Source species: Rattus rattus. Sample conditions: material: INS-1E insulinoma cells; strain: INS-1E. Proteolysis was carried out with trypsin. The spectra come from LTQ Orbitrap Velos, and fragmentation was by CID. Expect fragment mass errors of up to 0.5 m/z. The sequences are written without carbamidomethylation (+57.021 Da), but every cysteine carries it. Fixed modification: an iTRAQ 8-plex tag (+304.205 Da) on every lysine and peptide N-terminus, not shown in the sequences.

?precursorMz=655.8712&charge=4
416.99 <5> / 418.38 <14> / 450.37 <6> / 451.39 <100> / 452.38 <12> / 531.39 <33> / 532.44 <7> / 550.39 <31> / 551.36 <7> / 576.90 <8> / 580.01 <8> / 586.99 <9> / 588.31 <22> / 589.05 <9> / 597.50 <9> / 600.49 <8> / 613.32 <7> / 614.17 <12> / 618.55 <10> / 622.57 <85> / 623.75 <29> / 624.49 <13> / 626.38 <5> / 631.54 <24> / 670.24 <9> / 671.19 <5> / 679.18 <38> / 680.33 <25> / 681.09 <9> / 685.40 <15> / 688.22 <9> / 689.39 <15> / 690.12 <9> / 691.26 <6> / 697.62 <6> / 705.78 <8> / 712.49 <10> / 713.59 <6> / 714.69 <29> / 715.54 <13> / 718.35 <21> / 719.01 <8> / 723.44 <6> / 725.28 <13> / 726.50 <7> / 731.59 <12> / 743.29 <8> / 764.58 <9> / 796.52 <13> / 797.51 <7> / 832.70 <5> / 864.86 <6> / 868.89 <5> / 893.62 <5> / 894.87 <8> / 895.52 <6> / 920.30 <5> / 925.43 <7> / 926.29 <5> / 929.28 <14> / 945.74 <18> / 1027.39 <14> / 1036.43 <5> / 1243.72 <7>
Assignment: LISLTD[Dehydrated]ENALAGNEELTVK
Conf.: very low
Other contenders: LISLT[Dehydrated]DENALAGNEELTVK - very low; LISLTDE[Dehydrated]NALAGNEELTVK - very low; LIS[Dehydrated]LTDENALAGNEELTVK - very low
Observed mass: 2619.456 Da
Annotated peaks for the leading candidate:
* 418.38 = b1
* 451.39 = y1
* 452.38 = y1 iso1
* 531.39 = b2
* 550.39 = y2
* 551.36 = y2 iso1
* 597.50 = y8++
* 600.49 = b3-H2O
* 618.55 = b3
* 622.57 = b9++
* 670.24 = b10-H2O++
* 679.18 = b10++
* 689.39 = y10++
* 714.69 = b11++
* 725.28 = y11++
* 731.59 = b4
* 764.58 = y4
* 832.70 = b5
* 893.62 = y5
* 894.87 = y14++
* 929.28 = b15++
* 945.74 = y15++
* 1027.39 = b17-H2O++
* 1243.72 = b9